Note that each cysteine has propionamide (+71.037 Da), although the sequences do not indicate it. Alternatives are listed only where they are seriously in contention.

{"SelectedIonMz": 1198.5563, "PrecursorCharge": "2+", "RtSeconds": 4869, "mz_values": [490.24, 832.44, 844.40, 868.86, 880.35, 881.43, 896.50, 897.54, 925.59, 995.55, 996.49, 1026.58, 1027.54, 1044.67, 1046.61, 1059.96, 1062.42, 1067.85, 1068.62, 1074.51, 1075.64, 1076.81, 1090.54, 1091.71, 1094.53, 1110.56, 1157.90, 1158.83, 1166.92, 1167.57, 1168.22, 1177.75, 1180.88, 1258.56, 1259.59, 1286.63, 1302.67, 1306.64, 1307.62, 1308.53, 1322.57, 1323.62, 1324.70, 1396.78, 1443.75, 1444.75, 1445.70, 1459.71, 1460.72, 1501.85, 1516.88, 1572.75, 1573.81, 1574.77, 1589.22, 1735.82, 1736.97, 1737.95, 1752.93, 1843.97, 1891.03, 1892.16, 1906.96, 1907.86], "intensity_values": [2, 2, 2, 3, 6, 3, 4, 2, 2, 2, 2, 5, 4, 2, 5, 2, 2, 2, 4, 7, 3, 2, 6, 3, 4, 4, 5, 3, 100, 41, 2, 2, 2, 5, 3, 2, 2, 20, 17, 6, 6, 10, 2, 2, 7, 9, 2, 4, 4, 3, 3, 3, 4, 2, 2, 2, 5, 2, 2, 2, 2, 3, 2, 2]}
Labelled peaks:
y4 490.24
y7 880.35
y8 995.55
y9 1094.53
y11 1306.64
y12 1443.75
y13 1572.75
y14 1735.82
y17 2+ 1068.62
b8 1090.54
b10 1302.67
y7 isotope 881.43
b8 isotope 1091.71
y11 isotope 1307.62
ID: IM(ox)WTLYEHPDVDFQDLAMR [90%]
Mods: oxidation on M2 | Calculated monoisotopic mass: 2395.0977 Da | Matched intensity: 22% | Bonds covered: 9 of 18 | From protein: Aldehyde-alcohol dehydrogenase (adhE1, Q184F6) | Location: 558-576 | Residues whose order the peaks leave open: I1-M2, W3-L5, P9-D10, F13-D15, L16-R19

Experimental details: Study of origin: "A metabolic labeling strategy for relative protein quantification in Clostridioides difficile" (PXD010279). Origin (species): Clostridioides difficile 630. Conditions of this sample: strain: 630Δerm; material: cells; extract: cytosolic protein fraction; medium: brain heart infusion (BHI) complex medium; time: late exponential phase; internal standard: 15N-labelled cells grown on 15N-CDCM. Enzymatic digestion was performed using trypsin. Peptides were fragmented with CID and the spectra were recorded on LTQ Orbitrap Velos. The fragment scans are low resolution (about ±0.5 m/z).